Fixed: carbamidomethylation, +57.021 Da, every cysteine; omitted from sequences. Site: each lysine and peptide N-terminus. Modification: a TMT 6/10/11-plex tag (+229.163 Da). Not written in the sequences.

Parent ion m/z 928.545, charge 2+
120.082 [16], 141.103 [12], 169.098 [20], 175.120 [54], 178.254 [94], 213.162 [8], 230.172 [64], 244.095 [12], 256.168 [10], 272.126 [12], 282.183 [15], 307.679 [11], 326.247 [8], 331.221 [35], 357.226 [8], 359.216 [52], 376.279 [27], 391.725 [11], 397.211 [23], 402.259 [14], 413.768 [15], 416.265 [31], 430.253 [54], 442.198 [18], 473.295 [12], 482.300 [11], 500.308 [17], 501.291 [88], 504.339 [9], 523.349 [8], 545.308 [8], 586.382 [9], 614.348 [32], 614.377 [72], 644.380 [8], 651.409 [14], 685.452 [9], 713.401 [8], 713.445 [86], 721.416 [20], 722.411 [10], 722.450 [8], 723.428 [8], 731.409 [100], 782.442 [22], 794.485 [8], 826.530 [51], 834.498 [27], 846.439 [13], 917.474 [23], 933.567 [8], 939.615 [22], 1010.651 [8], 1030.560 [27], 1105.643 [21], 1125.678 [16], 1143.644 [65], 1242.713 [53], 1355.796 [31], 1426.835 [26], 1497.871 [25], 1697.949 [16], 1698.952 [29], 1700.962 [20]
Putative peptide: EAALVLLADSVEAAVR - almost certain, 99%
Mods: only the fixed ones
Elemental formula: C79[13C]4H143N20[15N]O26
Calculated mass: 1855.0618 Da
Bond coverage: 13 of 15
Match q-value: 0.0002
Protein's organism: Desulfitobacterium hafniense
Neutral mass: 1855.075 Da
Peaks accounted for:
- y1, 175.120
- int. LV, 213.162
- intact tag, 230.172
- int. AAL, 256.168
- int. EAA, 272.126
- int. LVL, 326.247
- a1, 331.221
- b1, 359.216
- a2, 402.259
- y4, 416.265
- b2, 430.253
- a3, 473.295
- b3, 501.291
- y5, 545.308
- a4, 586.382
- b4, 614.377
- y6, 644.380
- a5, 685.452
- y7-H2O, 713.401
- b5, 713.445
- y7, 731.409
- b6, 826.530
- y8, 846.439
- y9, 917.474
- b7, 939.615
- b8, 1010.651
- y10, 1030.560
- b9, 1125.678
- y11, 1143.644
- y12, 1242.713
- y13, 1355.796
- y14, 1426.835
- y15, 1497.871

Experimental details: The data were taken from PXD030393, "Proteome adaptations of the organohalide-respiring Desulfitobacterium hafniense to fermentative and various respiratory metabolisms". organism=Desulfitobacterium hafniense DCB-2. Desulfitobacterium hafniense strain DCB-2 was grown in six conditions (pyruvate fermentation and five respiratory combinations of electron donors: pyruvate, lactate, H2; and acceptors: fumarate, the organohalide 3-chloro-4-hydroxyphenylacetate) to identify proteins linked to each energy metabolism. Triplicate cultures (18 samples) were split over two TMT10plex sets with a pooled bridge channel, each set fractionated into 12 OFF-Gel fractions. Sample conditions: strain: DCB-2; material: cells; extract: OFF-Gel peptide fraction; fraction: 01. Proteolysis: trypsin. How were the spectra acquired? On Orbitrap Fusion Lumos, using HCD.